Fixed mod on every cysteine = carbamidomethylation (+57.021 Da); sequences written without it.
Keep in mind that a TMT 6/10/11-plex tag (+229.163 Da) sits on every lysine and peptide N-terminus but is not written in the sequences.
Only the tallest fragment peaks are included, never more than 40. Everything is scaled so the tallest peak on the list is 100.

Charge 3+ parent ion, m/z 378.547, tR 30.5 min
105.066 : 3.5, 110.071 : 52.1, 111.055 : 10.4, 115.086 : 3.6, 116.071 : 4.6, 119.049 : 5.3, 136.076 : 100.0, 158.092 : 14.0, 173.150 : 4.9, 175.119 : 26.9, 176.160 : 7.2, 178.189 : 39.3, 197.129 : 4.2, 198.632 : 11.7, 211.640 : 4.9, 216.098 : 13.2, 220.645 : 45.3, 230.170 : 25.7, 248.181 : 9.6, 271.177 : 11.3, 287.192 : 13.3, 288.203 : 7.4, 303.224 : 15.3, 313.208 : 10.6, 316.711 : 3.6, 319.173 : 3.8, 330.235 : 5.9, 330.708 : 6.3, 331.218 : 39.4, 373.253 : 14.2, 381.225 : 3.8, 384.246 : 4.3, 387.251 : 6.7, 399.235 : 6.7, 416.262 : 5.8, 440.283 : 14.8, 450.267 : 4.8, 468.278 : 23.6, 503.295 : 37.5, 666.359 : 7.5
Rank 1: THYSQLR
Confidence: 99%
Close rivals: -
Mods: only the fixed ones | Molecular formula: C47[13C]4H81N14[15N]O14 | Theoretical neutral mass: 1132.6192 Da | Cleavages seen: 6 of 6 | Neutral mass: 1132.619 Da | Stretches of unproven order: none
Peaks accounted for:
105.066 : 3.5 (unknown), 110.071 : 52.1 (immonium H), 111.055 : 10.4 (unknown), 115.086 : 3.6 (unknown), 116.071 : 4.6 (unknown), 119.049 : 5.3 (unknown), 136.076 : 100.0 (immonium Y), 158.092 : 14.0 (y1-NH3), 173.150 : 4.9 (unknown), 175.119 : 26.9 (y1), 176.160 : 7.2 (unknown), 178.189 : 39.3 (unknown), 197.129 : 4.2 (unknown), 198.632 : 11.7 (unknown), 211.640 : 4.9 (unknown), 216.098 : 13.2 (int. SQ), 220.645 : 45.3 (unknown), 230.170 : 25.7 (tag ion), 248.181 : 9.6 (unknown), 271.177 : 11.3 (y2-NH3), 287.192 : 13.3 (unknown), 288.203 : 7.4 (y2), 303.224 : 15.3 (a1), 313.208 : 10.6 (unknown), 316.711 : 3.6 (unknown), 319.173 : 3.8 (unknown), 330.235 : 5.9 (unknown), 330.708 : 6.3 (unknown), 331.218 : 39.4 (b1), 373.253 : 14.2 (unknown), 381.225 : 3.8 (unknown), 384.246 : 4.3 (unknown), 387.251 : 6.7 (unknown), 399.235 : 6.7 (y3-NH3), 416.262 : 5.8 (y3), 440.283 : 14.8 (a2), 450.267 : 4.8 (b2-H2O), 468.278 : 23.6 (b2), 503.295 : 37.5 (y4), 666.359 : 7.5 (y5)

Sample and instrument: The sample material stems from Homo sapiens. Digest: trypsin. The instrument in this experiment was Q Exactive; ions were fragmented by HCD.